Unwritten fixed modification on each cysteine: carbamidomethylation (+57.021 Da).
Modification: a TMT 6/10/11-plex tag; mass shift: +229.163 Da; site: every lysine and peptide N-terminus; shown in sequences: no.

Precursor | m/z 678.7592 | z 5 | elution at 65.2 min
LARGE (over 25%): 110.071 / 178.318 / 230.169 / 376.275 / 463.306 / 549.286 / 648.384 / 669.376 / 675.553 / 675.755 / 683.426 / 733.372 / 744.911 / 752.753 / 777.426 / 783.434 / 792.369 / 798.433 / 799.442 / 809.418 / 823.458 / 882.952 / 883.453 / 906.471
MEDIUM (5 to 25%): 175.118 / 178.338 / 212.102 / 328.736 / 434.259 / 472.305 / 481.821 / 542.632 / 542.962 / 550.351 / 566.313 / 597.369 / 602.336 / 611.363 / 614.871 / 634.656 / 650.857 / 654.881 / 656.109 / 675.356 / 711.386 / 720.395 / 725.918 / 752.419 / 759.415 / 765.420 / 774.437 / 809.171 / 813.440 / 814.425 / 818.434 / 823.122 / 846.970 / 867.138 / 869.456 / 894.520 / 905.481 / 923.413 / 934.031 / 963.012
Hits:
1) GFDQDMANKIGEHMEEHGIKFIR - secure
Share of listed intensity explained: 49% | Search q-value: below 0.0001 | Protein match: Thioredoxin reductase 1, cytoplasmic (TXNRD1, Q16881) | Position in protein: 377-399 | Organism: Homo sapiens | Stretches of unproven order: G1-F2, Q4-D5, N8-K9, M14-E15, G18-I22
Fragment annotation: 110.07 = imm(H), 175.12 = y1+, 230.17 = intact tag, 434.26 = b2+, 481.82 = y6++, 542.63 = y11+++, 542.96 = y11+++ isotope, 549.29 = b3+, 550.35 = y7++, 614.87 = y8++, 634.66 = b13+++, 675.36 = prec-NH3^5, 675.55 = prec-NH3^5 isotope, 675.76 = prec-NH3^5 2nd isotope, 733.37 = b9++, 744.91 = y10++, 792.37 = b5+, 799.44 = y16+++, 809.42 = b11-H2O++, 813.44 = y11++, 818.43 = b11++, 823.12 = y17+++, 869.46 = y12-NH3++, 882.95 = b12++, 883.45 = b12++ isotope, 906.47 = y13++, 923.41 = b6+, 963.01 = y14++

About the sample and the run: Sampled organism(s): Homo sapiens. Proteins extracted in 8 M urea, reduced, alkylated, trypsin digested 14 h, TMT sixplex labelled, pooled, desalted, HPLC fractionated; nano-LC-MS/MS on Orbitrap Fusion Lumos in data-dependent acquisition. Sample conditions: material: cultured cells. Cleavage enzyme: trypsin. The instrument in this experiment was Orbitrap Fusion Lumos; ions were fragmented by HCD.